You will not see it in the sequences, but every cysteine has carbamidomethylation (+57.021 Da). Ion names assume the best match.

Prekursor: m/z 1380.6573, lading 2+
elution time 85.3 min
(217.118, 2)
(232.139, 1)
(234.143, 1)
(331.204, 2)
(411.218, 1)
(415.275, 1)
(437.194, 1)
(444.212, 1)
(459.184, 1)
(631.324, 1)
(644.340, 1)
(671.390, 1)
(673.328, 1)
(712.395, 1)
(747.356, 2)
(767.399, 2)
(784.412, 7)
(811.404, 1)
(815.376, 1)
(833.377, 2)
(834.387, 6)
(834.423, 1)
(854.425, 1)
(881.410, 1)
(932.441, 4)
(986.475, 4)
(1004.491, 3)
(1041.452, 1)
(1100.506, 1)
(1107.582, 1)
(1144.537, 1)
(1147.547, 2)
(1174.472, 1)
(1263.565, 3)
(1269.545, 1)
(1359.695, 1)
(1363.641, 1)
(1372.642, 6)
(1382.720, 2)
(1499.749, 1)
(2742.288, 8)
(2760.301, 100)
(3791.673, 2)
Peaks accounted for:
- 232.14: y2
- 331.20: y3
- 411.22: b4-H2O
- 631.32: y5
- 767.40: b7-NH3
- 784.41: b7
- 815.38: y7-H2O
- 833.38: y7
- 854.43: b8-NH3
- 932.44: y8
- 986.48: b9
- 1100.51: b10
- 1147.55: y11
- 1269.55: b11-NH3
- 2760.30: precursor
Candidates:
  LVTDQNISDNWVIDSGAVSDWNVGR (0.90)
Mods: none | Formula: C119H182N34O42 | Calculated mass: 2759.3151 Da | Explained intensity: 71% | Bond coverage: 9 of 24 | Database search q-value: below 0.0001 | Protein match: Low molecular weight phosphotyrosine protein phosphatase (ACP1, P11064) | Species: Bos taurus | Order not shown by the fragments: L1-I7, S8-D9, W11-D14, S15-A17, S19-D20, W21-N22, G24-R25

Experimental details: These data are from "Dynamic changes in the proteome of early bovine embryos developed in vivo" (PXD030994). The biological source of the sample is Bos taurus. Experimental condition: strain: Holstein (donor dams); material: pooled embryos; setting: developed in vivo; time: blastocyst. The enzyme used for digestion was trypsin. These spectra were measured on timsTOF Pro.